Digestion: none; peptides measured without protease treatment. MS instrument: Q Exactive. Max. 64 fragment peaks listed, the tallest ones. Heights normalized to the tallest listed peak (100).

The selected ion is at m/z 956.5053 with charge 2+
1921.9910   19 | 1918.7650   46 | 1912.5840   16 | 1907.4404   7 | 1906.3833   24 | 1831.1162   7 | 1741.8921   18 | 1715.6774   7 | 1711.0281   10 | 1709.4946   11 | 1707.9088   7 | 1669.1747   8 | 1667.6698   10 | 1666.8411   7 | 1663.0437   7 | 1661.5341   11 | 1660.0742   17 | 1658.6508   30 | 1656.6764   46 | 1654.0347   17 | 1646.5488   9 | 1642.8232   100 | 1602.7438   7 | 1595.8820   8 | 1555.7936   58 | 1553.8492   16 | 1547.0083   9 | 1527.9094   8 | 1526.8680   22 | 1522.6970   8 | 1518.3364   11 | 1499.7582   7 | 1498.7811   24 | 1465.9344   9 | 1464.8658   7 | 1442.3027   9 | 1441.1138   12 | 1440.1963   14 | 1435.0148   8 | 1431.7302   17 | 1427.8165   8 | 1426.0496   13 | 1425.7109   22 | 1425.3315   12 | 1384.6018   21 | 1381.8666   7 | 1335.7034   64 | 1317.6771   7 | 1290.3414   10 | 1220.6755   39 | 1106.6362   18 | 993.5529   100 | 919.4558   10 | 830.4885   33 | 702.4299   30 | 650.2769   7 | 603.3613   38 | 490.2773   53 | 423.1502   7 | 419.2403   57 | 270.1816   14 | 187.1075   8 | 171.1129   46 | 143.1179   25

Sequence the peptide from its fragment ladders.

Converting the precursor at m/z 956.5053 (2+) to neutral mass gives 1910.996 Da.

y series read C-terminus first; origin at water plus a proton (19.018):
y 419.2403: +400.2225 = an unassigned stretch
y 490.2773: +71.0370 = A
y 603.3613: +113.0840 = L/I
y 702.4299: +99.0686 = V
y 830.4885: +128.0586 = Q
y 993.5529: +163.0644 = Y
y 1106.6362: +113.0833 = L/I
y 1220.6755: +114.0393 = N
y 1335.7034: +115.0279 = D
y 1498.7811: +163.0777 = Y
y 1555.7936: +57.0125 = G
y 1642.8232: +87.0296 = S
y 1741.8921: +99.0689 = V
Step from the last y ion to MH+: 170.11 = a gap, perhaps A + V, or G + L/I

b series (read from the N-terminus; start 1.007, a proton):
b2 171.1129: +170.1056 = a gap, perhaps A + V, or G + L/I
b3 270.1816: +99.0687 = V
b 919.4558: +649.2742 = an unassigned stretch

Together the steps give [gap 170.1056]VSGYDNLYQVLA[gap 400.2225], with each open stretch written as its mass. Read L as L or I.

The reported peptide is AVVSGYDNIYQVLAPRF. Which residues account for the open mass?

170.1056: AV, 170.106 by calculation
400.2225: PRF, 400.222 by calculation
The peptide's calculated mass is 1910.989 Da.

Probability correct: 0.99
Peak labels:
a2: 143.1179
b2: 171.1129
int. VS: 187.1075
b3: 270.1816
y3: 419.2403
int. SGYD: 423.1502
y4: 490.2773
y5: 603.3613
y6: 702.4299
y7: 830.4885
b9: 919.4558
y8: 993.5529
y9: 1106.6362
y10: 1220.6755
y11: 1335.7034
y12: 1498.7811
y13: 1555.7936
y14: 1642.8232
y15: 1741.8921